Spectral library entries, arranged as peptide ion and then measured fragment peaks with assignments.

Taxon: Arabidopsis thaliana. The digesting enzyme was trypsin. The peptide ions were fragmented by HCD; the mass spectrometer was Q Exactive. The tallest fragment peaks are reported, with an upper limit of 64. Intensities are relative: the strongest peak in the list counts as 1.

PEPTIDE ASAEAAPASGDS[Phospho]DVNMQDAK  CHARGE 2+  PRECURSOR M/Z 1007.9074
152.06, 0.234
159.08, 0.050 (b2)
168.29, 0.051
169.10, 0.058 (internal AP)
201.09, 0.114 (internal AE)
212.10, 0.123 (b3-H2O)
218.15, 0.102 (y2)
226.24, 0.096
226.26, 0.129
272.12, 0.180 (internal AEA)
283.14, 0.063
288.12, 0.064 (internal SAE)
301.15, 0.052
306.05, 0.048
312.05, 0.120
330.06, 0.111
333.18, 0.102 (y3)
341.15, 0.149 (b4-H2O)
343.16, 0.058 (internal AEAA)
359.16, 0.200 (b4)
372.18, 0.047
385.17, 0.131
394.17, 0.049
402.20, 0.068 (a5)
412.18, 0.278 (b5-H2O)
430.19, 0.370 (b5)
456.21, 0.167
461.23, 0.094 (y4)
473.24, 0.110 (a6)
483.22, 0.263 (b6-H2O)
501.23, 0.449 (b6)
592.27, 0.092 (y5)
598.28, 0.045 (b7)
669.32, 0.055 (b8)
706.32, 0.160 (y6)
708.81, 0.199 (y14-H3PO4++)
756.35, 0.052 (b9)
757.79, 0.465 (y14++)
793.31, 0.164 (y15++)
805.39, 0.076 (y7)
828.83, 0.053 (y16++)
901.65, 0.061
901.90, 0.072
920.41, 0.062 (y8)
925.89, 0.044
926.15, 0.061
926.64, 0.042
958.92, 0.072 (precursor-H3PO4++)
998.90, 0.051 (precursor-H2O++)
1087.41, 0.060 (y9)
1161.48, 0.069 (y11-H3PO4)
1248.52, 0.104 (y12-H3PO4)
1259.46, 0.122 (y11)
1297.43, 0.054
1346.49, 0.169 (y12)
1398.58, 0.048
1399.60, 0.059
1416.61, 0.605 (y14-H3PO4)
1487.64, 0.058 (y15-H3PO4)
1496.57, 0.064 (y14-H2O)
1497.56, 0.070 (y14-NH3)
1514.58, 1.000 (y14)
1585.62, 0.111 (y15)
1656.65, 0.057 (y16)
Reliability: 0.99

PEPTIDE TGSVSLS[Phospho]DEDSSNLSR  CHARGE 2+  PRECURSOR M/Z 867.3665
159.08, 0.087 (b2)
159.11, 0.067 (internal SV-CO)
173.13, 0.034 (internal SL-CO)
175.12, 0.103 (y1)
187.11, 0.051 (internal SV)
201.12, 0.025 (internal SL)
226.12, 0.052
226.24, 0.150
226.26, 0.048
228.10, 0.275 (b3-H2O)
244.17, 0.024
246.11, 0.323 (b3)
262.15, 0.168 (y2)
299.17, 0.129
317.18, 0.123 (a4)
327.17, 0.256 (b4-H2O)
345.18, 0.099 (b4)
375.23, 0.066 (y3)
386.20, 0.029
396.19, 0.061
410.20, 0.065
414.20, 0.080 (b5-H2O)
428.21, 0.024
432.21, 0.079 (b5)
489.28, 0.057 (y4)
509.27, 0.072
527.28, 0.067 (b6-H2O)
545.29, 0.029 (b6)
576.31, 0.094 (y5)
602.77, 0.041 (y11-H3PO4++)
637.28, 0.027
646.29, 0.137 (y12-H3PO4++)
663.34, 0.230 (y6)
695.28, 0.035 (y12++)
695.83, 0.042
696.33, 0.053
729.34, 0.029 (b8-H3PO4)
730.34, 0.043
739.34, 0.030 (y14-H3PO4++)
739.84, 0.045 (y14-H3PO4++ isotope)
744.81, 0.037 (y13++)
768.35, 0.026
778.37, 0.162 (y7)
788.83, 0.027
800.37, 0.039
809.37, 0.174
809.87, 0.194
818.38, 1.000 (precursor-H3PO4++)
840.35, 0.038
844.12, 0.038
858.36, 0.132 (precursor-H2O++)
907.41, 0.176 (y8)
973.41, 0.026 (b10-H3PO4)
1022.44, 0.155 (y9)
1091.46, 0.260 (y10-H3PO4)
1119.45, 0.025
1171.42, 0.028 (y10-H2O)
1189.44, 0.255 (y10)
1204.54, 0.354 (y11-H3PO4)
1273.57, 0.069
1291.58, 0.627 (y12-H3PO4)
1302.52, 0.063 (y11)
1372.54, 0.024
1389.55, 0.287 (y12)
Reliability: 0.99